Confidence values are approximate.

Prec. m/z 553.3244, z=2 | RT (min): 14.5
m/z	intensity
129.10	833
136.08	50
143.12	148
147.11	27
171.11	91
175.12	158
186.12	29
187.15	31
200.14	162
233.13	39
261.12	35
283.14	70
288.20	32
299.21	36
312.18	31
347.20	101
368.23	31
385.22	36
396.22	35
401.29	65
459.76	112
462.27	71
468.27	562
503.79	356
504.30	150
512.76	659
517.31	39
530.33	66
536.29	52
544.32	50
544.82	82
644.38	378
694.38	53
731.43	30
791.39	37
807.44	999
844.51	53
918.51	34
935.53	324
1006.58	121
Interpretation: VAKYNELLR
Certainty: 0.99
Next best: nothing close
Mods: none | Chemical formula: C50H84N14O14 | Calculated mass: 1104.6291 Da | Bond coverage: 8 of 8 | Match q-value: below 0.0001
Matched peaks: 136.08 is Imm-Y | 143.12 is a2 | 171.11 is b2 | 175.12 is y1 | 200.14 is internal-AK | 288.20 is y2 | 299.21 is b3 | 401.29 is y3 | 459.76 is y7-NH3 2+ | 462.27 is b4 | 468.27 is y7 2+ | 503.79 is y8 2+ | 530.33 is y4 | 544.32 is p-H2O 2+ | 644.38 is y5 | 807.44 is y6 | 918.51 is y7-NH3 | 935.53 is y7 | 1006.58 is y8

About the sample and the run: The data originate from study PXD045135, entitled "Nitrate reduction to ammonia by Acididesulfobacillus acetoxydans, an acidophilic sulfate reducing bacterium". The sample analysed here came from Acididesulfobacillus acetoxydans. Sample details: strain: DSM 29876; material: cells; medium: anoxic basal medium with glycerol and yeast extract; time: mid-exponential phase; treatment: sulfate as electron acceptor (20 mM sulfate). Protein cleavage by trypsin. Instrument: Orbitrap Exploris 480 (fragmentation by HCD).